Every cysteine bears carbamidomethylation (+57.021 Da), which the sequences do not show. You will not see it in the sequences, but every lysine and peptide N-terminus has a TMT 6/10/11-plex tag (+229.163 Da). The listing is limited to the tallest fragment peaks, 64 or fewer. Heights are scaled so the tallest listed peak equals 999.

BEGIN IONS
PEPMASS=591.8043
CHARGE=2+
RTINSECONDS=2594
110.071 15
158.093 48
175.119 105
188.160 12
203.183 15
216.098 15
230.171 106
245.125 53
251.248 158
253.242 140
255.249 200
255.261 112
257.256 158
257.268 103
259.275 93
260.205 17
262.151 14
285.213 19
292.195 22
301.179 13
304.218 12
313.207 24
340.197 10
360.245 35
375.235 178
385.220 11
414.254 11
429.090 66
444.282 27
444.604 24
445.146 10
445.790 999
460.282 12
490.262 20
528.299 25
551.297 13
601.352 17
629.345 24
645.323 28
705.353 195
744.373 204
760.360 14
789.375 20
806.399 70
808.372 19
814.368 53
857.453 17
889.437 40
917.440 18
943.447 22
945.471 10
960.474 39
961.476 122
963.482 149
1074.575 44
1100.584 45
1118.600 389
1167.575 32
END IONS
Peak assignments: y1+ +R = 175.119, y2+ +S = 262.151, y3+ +L = 375.235, y4+ +D = 490.262, y6+ +NT = 705.353, y7+ +T = 806.399, b5+ = 808.372, y1-NH3+ = 158.093, y2-NH3+ = 245.125, y7-NH3+ = 789.375, b2-CH4SO+ = 414.254, b3-CH4SO+ = 528.299, b4-CH4SO+ = 629.345, b5-CH4SO+ = 744.373, b6-CH4SO+ = 857.453, whole tag = 230.171
Peptide call: M(ox)TNTDLSR - very high
Mods: oxidation on M1
Calculated mass: 1181.5913 Da
Matched intensity: 25%
Cleavages seen: 6 of 7
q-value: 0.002
Measured neutral mass: 1181.594 Da
Residues the ladder does not order: N3-T4

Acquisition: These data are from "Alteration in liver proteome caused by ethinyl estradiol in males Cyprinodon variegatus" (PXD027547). Sample: Cyprinodon variegatus. Recorded for this sample: run type: fraction series; material: liver; sex: male; TMT mix: 5 ethinyl estradiol 100 ng/L pools and 5 solvent control (DMSO) pools; time: 7 days exposure. The digesting enzyme was trypsin. Instrument = LTQ Orbitrap Elite.